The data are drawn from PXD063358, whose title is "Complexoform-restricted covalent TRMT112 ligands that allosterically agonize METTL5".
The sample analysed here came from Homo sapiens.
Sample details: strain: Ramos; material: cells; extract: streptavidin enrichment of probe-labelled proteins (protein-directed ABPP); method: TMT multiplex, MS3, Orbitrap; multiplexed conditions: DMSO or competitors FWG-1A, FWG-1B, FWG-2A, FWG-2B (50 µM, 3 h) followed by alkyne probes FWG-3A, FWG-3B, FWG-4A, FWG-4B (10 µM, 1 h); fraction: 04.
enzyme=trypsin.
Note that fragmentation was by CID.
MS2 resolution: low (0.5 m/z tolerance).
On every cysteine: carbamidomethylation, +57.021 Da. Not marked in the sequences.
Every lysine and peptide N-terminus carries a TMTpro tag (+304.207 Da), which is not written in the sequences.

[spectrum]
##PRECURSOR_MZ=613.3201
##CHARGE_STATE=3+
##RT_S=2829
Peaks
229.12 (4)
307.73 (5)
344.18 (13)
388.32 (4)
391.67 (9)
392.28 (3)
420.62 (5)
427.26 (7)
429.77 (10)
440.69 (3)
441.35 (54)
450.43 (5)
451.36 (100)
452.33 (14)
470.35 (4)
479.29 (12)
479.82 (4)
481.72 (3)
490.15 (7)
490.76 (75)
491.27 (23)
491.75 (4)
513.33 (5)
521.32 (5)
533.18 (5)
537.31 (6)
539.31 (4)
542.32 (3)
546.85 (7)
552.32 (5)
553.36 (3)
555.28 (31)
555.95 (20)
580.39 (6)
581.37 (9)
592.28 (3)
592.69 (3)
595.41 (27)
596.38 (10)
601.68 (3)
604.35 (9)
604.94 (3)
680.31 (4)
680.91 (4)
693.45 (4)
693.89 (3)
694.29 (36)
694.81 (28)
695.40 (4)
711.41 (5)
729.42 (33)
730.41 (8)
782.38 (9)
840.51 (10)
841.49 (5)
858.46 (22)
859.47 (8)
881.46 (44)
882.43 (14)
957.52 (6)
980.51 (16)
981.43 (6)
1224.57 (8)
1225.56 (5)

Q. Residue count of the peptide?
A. It contains 10 residues.

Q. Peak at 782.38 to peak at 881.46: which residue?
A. The gap is 99.08, which matches valine (V), residue mass 99.07.

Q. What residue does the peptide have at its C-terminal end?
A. K, lysine.

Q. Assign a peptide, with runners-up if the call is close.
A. SM(+15.99)QDVVEDYK (prob. 99%)

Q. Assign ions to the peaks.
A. 307.73 y2²⁺; 391.67 b4²⁺; 392.28 b1; 429.77 y4²⁺; 441.35 b5²⁺; 451.36 y1; 452.33 y1 iso1; 479.29 y5²⁺; 481.72 b6-H2O²⁺; 490.76 b6²⁺; 521.32 b2-H2O; 539.31 b2; 555.28 b7²⁺; 694.29 b9²⁺; 711.41 y3-H2O; 729.42 y3; 730.41 y3 iso1; 782.38 b4; 840.51 y4-H2O; 858.46 y4; 859.47 y4 iso1; 881.46 b5; 882.43 b5 iso1; 957.52 y5; 980.51 b6; 981.43 b6 iso1; 1224.57 b8; 1225.56 b8 iso1

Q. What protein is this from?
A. Keratin, type II cytoskeletal 1b (KRT77, Q7Z794), residues 242 to 251.